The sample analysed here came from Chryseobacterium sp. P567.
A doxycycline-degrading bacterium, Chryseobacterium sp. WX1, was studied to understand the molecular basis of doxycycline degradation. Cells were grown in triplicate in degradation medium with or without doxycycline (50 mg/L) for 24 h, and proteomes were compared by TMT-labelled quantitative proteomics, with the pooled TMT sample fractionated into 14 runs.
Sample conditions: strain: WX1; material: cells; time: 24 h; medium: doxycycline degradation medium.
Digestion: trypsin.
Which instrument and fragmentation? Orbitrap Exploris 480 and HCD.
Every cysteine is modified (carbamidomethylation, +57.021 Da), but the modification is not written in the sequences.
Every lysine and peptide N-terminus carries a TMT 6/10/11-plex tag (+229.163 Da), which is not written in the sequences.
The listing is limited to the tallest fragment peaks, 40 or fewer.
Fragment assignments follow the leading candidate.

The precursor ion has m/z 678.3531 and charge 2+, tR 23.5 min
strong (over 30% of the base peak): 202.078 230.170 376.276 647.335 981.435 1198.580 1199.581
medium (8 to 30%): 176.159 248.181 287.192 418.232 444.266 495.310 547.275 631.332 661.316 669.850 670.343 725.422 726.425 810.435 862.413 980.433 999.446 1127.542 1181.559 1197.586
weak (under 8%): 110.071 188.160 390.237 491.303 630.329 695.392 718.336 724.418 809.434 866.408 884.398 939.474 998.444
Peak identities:
230.170	cleaved tag
287.192	b1
376.276	y1
390.237	a2
418.232	b2
491.303	y2
547.275	b3
661.316	b4
695.392	y4
718.336	b5
809.434	y5
980.433	b7
Plausible peptides:
- GMENGFDK, 0.99
PTMs: only the fixed ones; Elemental formula: C53[13C]8H96N12[15N]2O18S; Share of listed intensity explained: 31%; Observed mass: 1354.692 Da; Order not shown by the fragments: none